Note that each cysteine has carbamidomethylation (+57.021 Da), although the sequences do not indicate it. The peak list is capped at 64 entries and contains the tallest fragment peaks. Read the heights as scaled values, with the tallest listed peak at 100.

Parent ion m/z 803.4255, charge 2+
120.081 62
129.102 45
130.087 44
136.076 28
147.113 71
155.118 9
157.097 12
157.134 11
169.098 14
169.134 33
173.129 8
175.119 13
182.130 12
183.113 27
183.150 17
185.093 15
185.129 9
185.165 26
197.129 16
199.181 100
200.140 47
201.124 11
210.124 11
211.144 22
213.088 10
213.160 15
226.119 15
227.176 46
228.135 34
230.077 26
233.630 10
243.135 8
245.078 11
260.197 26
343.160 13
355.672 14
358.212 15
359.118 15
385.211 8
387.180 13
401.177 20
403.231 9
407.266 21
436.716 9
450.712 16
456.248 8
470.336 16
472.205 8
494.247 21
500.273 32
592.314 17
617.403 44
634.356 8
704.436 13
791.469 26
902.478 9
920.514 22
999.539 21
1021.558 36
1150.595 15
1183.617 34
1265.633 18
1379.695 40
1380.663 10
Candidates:
* ILNDETESSPLFIK: firm, 99%
Formula: C72H116N16O25
Calculated monoisotopic mass: 1604.8298 Da
Precursor error: +4.2 ppm
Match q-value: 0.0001
Protein match: TNFR-Cys domain-containing protein (CELE_T02C5.1, H2L0K1)
Location: 304-317
Observed mass: 1604.836 Da
Assigned peaks:
- 199.181: a2
- 147.113: y1
- 120.081: immonium F
- 200.140: int(LN-CO)
- 227.176: b2
- 129.102: y1-H2O
- 617.403: y5
- 130.087: y1-NH3
- 1021.558: y9
- 228.135: int(LN)
- 791.469: y7
- 260.197: y2
- 230.077: int(ND)
- 920.514: y8
- 211.144: int(PL)
- 407.266: y3
- 1265.633: y11
- 183.150: int(PL-CO)
- 185.093: int(SP)
- 359.118: int(NDE)
- 1150.595: y10
- 358.212: int(PLF)
- 343.160: int(LND)
- 704.436: y6
- 157.097: int(SP-CO)
- 245.078: int(DE)
- 472.205: int(LNDE)
- 385.211: int(SSPL)
- 456.248: b4

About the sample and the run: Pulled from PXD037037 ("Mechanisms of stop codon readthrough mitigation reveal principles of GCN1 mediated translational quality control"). Species in the dataset: Caenorhabditis elegans and Homo sapiens. The digest was prepared with trypsin. Acquisition: HCD on Q Exactive HF.